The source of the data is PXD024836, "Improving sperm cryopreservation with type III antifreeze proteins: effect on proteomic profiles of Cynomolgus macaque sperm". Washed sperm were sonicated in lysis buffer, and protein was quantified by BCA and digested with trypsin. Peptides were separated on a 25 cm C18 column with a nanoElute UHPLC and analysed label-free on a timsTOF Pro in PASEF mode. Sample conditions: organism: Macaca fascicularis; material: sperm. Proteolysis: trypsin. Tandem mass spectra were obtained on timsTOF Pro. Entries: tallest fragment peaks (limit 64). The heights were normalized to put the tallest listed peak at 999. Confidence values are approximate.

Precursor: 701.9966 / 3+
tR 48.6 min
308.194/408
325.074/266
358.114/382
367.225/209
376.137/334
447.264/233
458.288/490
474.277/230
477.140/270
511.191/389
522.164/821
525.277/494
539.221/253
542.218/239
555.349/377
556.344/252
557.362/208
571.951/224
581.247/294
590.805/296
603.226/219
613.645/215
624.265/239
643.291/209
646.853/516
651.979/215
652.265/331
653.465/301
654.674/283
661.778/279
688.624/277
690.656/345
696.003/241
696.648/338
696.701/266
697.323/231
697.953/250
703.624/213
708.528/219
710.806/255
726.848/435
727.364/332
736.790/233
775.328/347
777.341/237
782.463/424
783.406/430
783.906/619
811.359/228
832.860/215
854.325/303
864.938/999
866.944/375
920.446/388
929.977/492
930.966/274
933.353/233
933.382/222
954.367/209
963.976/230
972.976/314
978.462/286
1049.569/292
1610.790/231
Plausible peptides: {"C(cam)SQYLC(cam)IMHEINPPITK": "90%"}
Theoretical neutral mass: 2102.9951 Da
Error: -12.9 ppm
Backbone bonds with an ion: 7 of 16
Measured neutral mass: 2102.968 Da
Stretches of unproven order: C1-Q3, I7-E10, I11-N12, P14-K17
Labelled peaks: 308.194 internal PPI, 358.114 b3-H2O, 447.264 y8-H2O(2+), 458.288 y4, 522.164 b4-NH3, 542.218 internal C(cam)IMH, 555.349 y5, 646.853 y11(2+), 652.265 b5, 661.778 b10(2+), 696.003 precursor-H2O(3+), 775.328 b12(2+), 782.463 y7, 783.406 y13(2+), 783.906 y13(2+)+i, 864.938 y14(2+), 920.446 y15-NH3(2+), 963.976 y16-NH3(2+)